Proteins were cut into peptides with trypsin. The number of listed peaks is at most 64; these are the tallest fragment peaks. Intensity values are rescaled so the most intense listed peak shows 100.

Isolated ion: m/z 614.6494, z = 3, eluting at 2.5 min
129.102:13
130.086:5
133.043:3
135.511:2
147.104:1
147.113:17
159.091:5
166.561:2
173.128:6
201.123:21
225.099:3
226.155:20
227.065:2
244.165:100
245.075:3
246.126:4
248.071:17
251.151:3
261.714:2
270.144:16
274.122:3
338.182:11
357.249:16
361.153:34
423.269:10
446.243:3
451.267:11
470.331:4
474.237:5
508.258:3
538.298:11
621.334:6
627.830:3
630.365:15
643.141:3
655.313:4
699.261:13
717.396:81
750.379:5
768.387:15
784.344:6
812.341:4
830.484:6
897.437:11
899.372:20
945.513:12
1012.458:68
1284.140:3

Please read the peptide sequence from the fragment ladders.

The precursor, m/z 614.6494 with charge state 3+, has neutral mass 1840.926 Da.

y ions: C-terminus first, starting mass water plus a proton (19.018):
y1 147.113: +128.095 = K
y2 244.165: +97.052 = P
y3 357.249: +113.084 = L/I
y4 470.331: +113.082 = L/I
y5 630.365: +160.034 = C(+57.02)
y6 717.396: +87.031 = S
y7 830.484: +113.088 = L/I
y8 945.513: +115.029 = D
Whole peptide (MH+) minus the last y ion: 896.42 = unidentified residues

b series, reading in from the N-terminus, initial value a proton (1.007):
b2 201.123: +200.116 = a gap that may be L/I + S, or T + V (this step gives no order)
b4 451.267: +250.144 = a gap that may be H + L/I (this step gives no order)
b5 538.298: +87.031 = S
b7 768.387: +230.089 = a gap that may be E + T, or M + V (this step gives no order)
b8 897.437: +129.050 = E
b9 1012.458: +115.021 = D

Putting the steps together: [200.116][250.144]S[230.089]EDLSC[Carbamidomethyl]LLPK. This is not a full sequence. Leu and Ile weigh the same, so both are written L.

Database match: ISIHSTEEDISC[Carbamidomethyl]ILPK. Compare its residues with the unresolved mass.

200.116 = IS (calculated 200.116)
250.144 = IH (calculated 250.143)
230.089 = TE (calculated 230.090)
Calculated mass 1840.924 Da; observed 1840.926 Da.

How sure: 0.99
Identified fragments: 147.113 is y1 | 244.165 is y2 | 357.249 is y3 | 470.331 is y4 | 630.365 is y5 | 717.396 is y6 | 830.484 is y7 | 945.513 is y8 | 201.123 is b2 | 451.267 is b4 | 538.298 is b5 | 768.387 is b7 | 897.437 is b8 | 1012.458 is b9 | 129.102 is y1-H2O | 130.086 is y1-NH3 | 226.155 is y2-H2O | 621.334 is b6-H2O | 750.379 is b7-H2O | 173.128 is a2 | 423.269 is a4 | 225.099 is int. HS | 227.065 is int. ED-H2O | 245.075 is int. ED | 246.126 is int. C[Carbamidomethyl]I-CO | 248.071 is int. SC[Carbamidomethyl] | 251.151 is int. IH | 274.122 is int. C[Carbamidomethyl]I | 338.182 is int. SIH | 361.153 is int. ISC[Carbamidomethyl] | 474.237 is int. ISC[Carbamidomethyl]I | 133.043 is immonium C(cam)